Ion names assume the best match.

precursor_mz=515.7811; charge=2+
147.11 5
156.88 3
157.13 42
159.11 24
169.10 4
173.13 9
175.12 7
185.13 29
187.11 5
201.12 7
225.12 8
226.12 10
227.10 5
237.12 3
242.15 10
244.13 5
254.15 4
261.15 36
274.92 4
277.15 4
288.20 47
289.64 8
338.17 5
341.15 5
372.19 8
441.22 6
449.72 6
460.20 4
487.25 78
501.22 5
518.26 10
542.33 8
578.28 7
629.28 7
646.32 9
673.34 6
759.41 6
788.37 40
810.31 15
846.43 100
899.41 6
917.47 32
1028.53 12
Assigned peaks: {"846.43": "y7", "157.13": "a2", "261.15": "y2", "917.47": "y8", "185.13": "b2", "242.15": "internal LQ", "518.26": "y4", "173.13": "internal SL-CO", "646.32": "y5", "372.19": "y3-H2O", "629.28": "y5-NH3", "201.12": "internal SL", "501.22": "y4-NH3", "244.13": "y2-NH3", "147.11": "y1", "254.15": "b3-H2O"}
Possible identities: {"LASLQQENK": "99%"}
Modified residues: none
Chemical formula: C43H75N13O16
Explained intensity: 49%
Bonds covered: 6 of 8
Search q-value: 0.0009
Protein: Coiled-coil domain-containing protein 6 (CCDC6, Q16204)
Protein positions: 63-71
Organism: Homo sapiens
Observed mass: 1029.548 Da
Stretches of unproven order: S3-L4, Q6-E7

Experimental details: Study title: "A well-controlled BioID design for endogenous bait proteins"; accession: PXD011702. Species: Homo sapiens. Sample conditions: strain: HCT116; material: cells; treatment: doxorubicin and biotin; dose: doxorubicin 1 µM; biotin 50 µM; time: 24 h; medium: McCoy's 5A with dialyzed FBS; extract: streptavidin enrichment of biotinylated proteins. Digestion was done with trypsin. Data were collected on Q Exactive. Charge deconvolution was applied to those fragments whose charge was readable.